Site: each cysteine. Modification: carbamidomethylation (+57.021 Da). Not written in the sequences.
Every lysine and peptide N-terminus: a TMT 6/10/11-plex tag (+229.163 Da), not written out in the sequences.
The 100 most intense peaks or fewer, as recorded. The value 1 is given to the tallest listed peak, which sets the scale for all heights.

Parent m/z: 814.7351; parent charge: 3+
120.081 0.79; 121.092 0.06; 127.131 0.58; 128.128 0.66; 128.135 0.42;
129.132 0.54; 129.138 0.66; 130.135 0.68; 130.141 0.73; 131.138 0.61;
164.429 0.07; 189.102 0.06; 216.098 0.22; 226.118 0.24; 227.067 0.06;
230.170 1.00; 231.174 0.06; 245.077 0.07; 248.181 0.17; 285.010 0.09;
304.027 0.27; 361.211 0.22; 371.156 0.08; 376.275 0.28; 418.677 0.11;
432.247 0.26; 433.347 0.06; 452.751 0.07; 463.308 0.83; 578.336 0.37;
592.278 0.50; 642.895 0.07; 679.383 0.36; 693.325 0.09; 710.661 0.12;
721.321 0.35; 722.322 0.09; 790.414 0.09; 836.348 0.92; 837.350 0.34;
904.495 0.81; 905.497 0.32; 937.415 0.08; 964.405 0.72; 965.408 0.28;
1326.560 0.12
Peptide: MACEDQFTNLVPQTDSK (prob. 0.90)
Mass error: -5.6 ppm
Share of listed intensity explained: 92%
Protein match: Aldehyde oxidase 3 (Aox3, G3X982)
Organism: Mus musculus
Explained peaks: 120.08 Imm-F; 127.13 reporter ion; 128.13 reporter ion; 128.14 reporter ion; 129.13 reporter ion; 129.14 reporter ion; 130.14 reporter ion; 130.14 reporter ion; 131.14 reporter ion; 216.10 int. TN; 226.12 int. PQ; 227.07 int. ED-H2O; 230.17 cleaved tag; 231.17 cleaved tag isotope; 245.08 int. ED; 361.21 b1+; 376.28 y1+; 432.25 b2+; 452.75 y6++; 463.31 y2+; 578.34 y3+; 592.28 b3+; 679.38 y4+; 693.33 a4+; 721.32 b4+; 722.32 b4+ isotope; 790.41 y5-NH3+; 836.35 b5+; 837.35 b5+ isotope; 904.50 y6+; 905.50 y6+ isotope; 964.41 b6+; 965.41 b6+ isotope; 1326.56 b9+

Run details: Sampled organism(s): Mus musculus. Proteolytic enzyme: trypsin. Spectra were acquired on Q Exactive HF.